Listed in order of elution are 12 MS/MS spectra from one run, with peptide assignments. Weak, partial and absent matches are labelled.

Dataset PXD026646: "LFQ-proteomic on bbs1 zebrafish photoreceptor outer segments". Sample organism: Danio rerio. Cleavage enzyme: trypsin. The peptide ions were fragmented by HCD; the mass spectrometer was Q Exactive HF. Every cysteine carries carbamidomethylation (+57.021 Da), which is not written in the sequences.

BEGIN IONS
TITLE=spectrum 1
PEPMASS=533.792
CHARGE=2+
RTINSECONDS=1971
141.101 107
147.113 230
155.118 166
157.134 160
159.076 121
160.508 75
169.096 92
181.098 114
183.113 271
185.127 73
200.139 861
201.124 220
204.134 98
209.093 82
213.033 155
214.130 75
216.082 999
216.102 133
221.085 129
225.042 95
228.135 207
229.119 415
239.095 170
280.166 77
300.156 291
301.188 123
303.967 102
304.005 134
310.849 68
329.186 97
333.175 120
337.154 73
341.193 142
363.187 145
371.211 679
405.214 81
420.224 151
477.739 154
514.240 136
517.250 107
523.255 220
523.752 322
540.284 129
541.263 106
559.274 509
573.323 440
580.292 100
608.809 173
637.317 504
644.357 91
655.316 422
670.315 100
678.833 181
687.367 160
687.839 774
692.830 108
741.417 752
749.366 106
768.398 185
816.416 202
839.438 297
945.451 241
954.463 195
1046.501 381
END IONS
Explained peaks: none
Top hit: unknown

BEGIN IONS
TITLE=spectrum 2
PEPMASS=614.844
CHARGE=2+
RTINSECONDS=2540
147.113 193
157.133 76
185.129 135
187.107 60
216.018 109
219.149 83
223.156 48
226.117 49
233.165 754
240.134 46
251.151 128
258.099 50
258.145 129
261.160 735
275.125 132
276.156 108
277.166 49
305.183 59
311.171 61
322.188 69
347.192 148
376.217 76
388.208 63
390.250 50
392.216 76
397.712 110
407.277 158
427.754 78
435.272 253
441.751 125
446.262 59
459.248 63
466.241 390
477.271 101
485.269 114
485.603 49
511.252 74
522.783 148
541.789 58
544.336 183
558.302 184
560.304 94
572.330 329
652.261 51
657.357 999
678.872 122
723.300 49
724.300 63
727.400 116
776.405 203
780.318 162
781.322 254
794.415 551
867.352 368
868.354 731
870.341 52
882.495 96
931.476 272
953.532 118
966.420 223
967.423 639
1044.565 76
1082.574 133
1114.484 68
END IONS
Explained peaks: none
Top hit: none found

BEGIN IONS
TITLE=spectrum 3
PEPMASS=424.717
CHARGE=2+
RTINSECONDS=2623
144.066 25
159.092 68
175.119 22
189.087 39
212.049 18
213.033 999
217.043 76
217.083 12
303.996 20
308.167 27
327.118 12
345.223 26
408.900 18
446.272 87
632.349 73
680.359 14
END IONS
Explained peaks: W immonium at 159.092, y1 at 175.119, a2 at 189.087, b2 at 217.083, y5-NH3++ at 308.167, y3 at 345.223, y4 at 446.272, y5 at 632.349
Top hit: DTWTGLR
ID confidence: 0.85
Also possible: none close
Mods: none
Molecular formula: C37H57N11O12
Backbone bonds with an ion: 4 of 6
Order not fixed by the main ion series: D1-T2, G5-L6

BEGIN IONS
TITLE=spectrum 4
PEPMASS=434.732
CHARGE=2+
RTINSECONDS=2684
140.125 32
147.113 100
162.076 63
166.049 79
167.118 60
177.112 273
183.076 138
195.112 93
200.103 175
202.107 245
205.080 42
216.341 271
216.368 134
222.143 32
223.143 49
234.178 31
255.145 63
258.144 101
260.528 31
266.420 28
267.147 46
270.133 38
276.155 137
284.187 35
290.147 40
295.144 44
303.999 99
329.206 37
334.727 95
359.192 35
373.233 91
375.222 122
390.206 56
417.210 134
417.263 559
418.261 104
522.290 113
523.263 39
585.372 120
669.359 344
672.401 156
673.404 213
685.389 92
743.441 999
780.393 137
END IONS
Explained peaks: y1 at 147.113, b2-NH3 at 183.076, b2 at 200.103, y2-H2O at 258.144, y2 at 276.155, y3 at 375.222, y6-H2O++ at 390.206, y4 at 522.290, y5 at 669.359, y6-NH3 at 780.393
Top hit: AQFFVEK
ID confidence: 0.95
Also possible: none close
Mods: none
Molecular formula: C42H61N9O11
Backbone bonds with an ion: 5 of 6
Order not fixed by the main ion series: A1-Q2

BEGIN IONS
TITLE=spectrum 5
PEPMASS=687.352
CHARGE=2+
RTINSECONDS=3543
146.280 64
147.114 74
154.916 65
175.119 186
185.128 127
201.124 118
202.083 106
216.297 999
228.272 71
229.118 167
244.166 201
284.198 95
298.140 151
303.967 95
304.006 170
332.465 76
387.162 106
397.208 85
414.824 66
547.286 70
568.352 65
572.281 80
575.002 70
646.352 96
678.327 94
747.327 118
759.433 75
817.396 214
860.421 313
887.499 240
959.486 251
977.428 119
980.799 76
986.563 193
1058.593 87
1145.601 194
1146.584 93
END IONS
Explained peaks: y1 at 147.114, a2 at 201.124, b2 at 229.118, y2 at 244.166, b3-H2O at 298.140, b4-H2O at 397.208, y6 at 747.327, y7 at 860.421, y8 at 959.486, y10 at 1145.601
Top hit: VESVVLEMQDPK
ID confidence: 0.95
Also possible: none close
Mods: none
Molecular formula: C59H100N14O21S
Backbone bonds with an ion: 6 of 11
Order not fixed by the main ion series: V1-E2, S3-V4, E7-D10
Another precursor seems to contribute: SNNAVQLVETAAR/2 at m/z 686.86, with y1 at 175.119, b2 at 202.083, b4 at 387.162, y5 at 547.286, y6 at 646.352, y7 at 759.433, y8 at 887.499, y9 at 986.563

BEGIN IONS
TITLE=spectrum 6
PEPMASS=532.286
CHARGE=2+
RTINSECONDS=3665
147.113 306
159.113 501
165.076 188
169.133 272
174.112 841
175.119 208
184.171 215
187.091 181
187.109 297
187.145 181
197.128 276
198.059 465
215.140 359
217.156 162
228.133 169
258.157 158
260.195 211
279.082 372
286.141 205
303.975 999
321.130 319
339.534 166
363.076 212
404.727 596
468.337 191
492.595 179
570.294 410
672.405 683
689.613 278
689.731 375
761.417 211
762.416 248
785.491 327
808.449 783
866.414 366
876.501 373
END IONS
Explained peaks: y1 at 147.113, y2 at 260.195, b2 at 279.082, y7 at 672.405, y8 at 785.491
Top hit: MM[+15.9949]IGAGNILK
ID confidence: 0.30
Also possible: M[+15.9949]MIGAGNILK [0.30]
The doubt is over which residue is modified.

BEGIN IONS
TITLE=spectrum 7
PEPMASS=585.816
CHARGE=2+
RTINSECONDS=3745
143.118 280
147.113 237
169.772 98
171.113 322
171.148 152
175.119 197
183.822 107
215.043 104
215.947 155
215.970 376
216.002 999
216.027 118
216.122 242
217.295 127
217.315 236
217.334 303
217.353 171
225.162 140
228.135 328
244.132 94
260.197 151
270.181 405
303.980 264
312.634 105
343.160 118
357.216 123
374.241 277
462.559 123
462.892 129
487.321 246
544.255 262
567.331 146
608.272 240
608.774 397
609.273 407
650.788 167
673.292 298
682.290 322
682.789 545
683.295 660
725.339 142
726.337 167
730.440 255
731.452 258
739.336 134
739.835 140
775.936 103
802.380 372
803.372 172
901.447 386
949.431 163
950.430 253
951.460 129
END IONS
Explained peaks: a2 at 143.118, b2 at 171.113, y1 at 175.119, b3 at 270.181, y6 at 802.380, y7 at 901.447
Top hit: GLVVTDPQWR
ID confidence: 0.60
Also possible: none close
Another precursor seems to contribute: TREGNDLYHEM[+15.9949]IESGVINLK/4 at m/z 584.29, with y1 at 147.113, y2 at 260.197, y3 at 374.241, y4 at 487.321, b6 at 673.292, y7 at 730.440, b8 at 949.431

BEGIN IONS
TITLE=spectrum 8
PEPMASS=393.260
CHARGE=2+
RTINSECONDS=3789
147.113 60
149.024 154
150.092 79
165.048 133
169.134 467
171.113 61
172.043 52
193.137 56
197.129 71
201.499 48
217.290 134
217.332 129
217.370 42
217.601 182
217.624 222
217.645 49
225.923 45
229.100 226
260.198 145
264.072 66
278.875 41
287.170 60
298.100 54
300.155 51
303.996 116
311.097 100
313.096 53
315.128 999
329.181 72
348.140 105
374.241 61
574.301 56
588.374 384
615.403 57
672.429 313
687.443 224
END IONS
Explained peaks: y1 at 147.113, b2 at 171.113, y2 at 260.198, b3 at 300.155, y5 at 615.403, y6 at 672.429
Top hit: IGEILLK
ID confidence: 0.80
Also possible: none close

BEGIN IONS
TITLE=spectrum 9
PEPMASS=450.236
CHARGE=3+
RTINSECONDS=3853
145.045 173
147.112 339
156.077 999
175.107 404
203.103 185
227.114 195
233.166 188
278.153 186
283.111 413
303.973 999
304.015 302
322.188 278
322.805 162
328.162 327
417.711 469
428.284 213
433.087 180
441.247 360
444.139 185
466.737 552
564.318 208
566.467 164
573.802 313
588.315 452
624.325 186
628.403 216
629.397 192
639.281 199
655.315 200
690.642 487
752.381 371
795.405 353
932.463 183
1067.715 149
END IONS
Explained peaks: y1 at 147.112, a2 at 175.107, b2 at 203.103, y2 at 278.153, y7++ at 466.737, y9++ at 573.802, y10++ at 624.325, y6 at 795.405, y7 at 932.463
Top hit: TTTLHFEQLMK
ID confidence: 0.95
Also possible: none close
Mods: none
Molecular formula: C60H97N15O18S
Backbone bonds with an ion: 6 of 10
Order not fixed by the main ion series: T3-L4, F6-L9

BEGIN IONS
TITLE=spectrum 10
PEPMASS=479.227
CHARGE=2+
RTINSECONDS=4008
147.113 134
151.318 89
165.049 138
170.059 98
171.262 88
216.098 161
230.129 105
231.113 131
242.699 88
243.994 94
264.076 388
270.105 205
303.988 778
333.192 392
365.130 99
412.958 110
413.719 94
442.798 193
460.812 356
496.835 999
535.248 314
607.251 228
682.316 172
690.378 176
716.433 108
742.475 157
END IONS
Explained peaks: y1 at 147.113, y2 at 333.192, y4 at 535.248, b5-H2O at 607.251, y5 at 682.316
Top hit: QFFSDWK
ID confidence: 0.85
Also possible: none close
Mods: none
Molecular formula: C47H60N10O12
Backbone bonds with an ion: 4 of 6
Order not fixed by the main ion series: Q1-F2, S4-D5

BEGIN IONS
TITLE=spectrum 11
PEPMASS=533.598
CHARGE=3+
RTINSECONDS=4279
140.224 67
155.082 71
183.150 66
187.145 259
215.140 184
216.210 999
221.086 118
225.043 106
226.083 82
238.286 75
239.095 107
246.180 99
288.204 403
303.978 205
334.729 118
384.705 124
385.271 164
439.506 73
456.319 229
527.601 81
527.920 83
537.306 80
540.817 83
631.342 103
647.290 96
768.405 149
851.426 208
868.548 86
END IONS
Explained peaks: b2-NH3 at 226.083, y2 at 288.204, y6++ at 384.705, p-H2O+++ at 527.601, p-NH3+++ at 527.920, y5 at 631.342, b11-H2O++ at 647.290, y6 at 768.405
Top hit: QNMNIMVHDLDLR
ID confidence: 0.85
Also possible: none close
Mods: none
Molecular formula: C66H111N21O21S2
Backbone bonds with an ion: 3 of 12
Order not fixed by the main ion series: Q1-V7, D9-D11, L12-R13

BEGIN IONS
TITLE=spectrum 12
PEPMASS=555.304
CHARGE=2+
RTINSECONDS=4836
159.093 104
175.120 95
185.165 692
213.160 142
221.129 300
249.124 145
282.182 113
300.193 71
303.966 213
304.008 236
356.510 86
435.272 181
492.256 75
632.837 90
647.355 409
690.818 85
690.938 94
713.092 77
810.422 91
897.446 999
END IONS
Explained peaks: y1 at 175.120, a2 at 185.165, b2 at 213.160, b3-H2O at 282.182, b3 at 300.193, y3 at 435.272, y5 at 647.355, y6 at 810.422, y7 at 897.446
Top hit: LVSYPDLFR
ID confidence: 0.95
Also possible: none close
Mods: none
Molecular formula: C53H80N12O14
Backbone bonds with an ion: 5 of 8
Order not fixed by the main ion series: L1-V2, P5-D6, L7-F8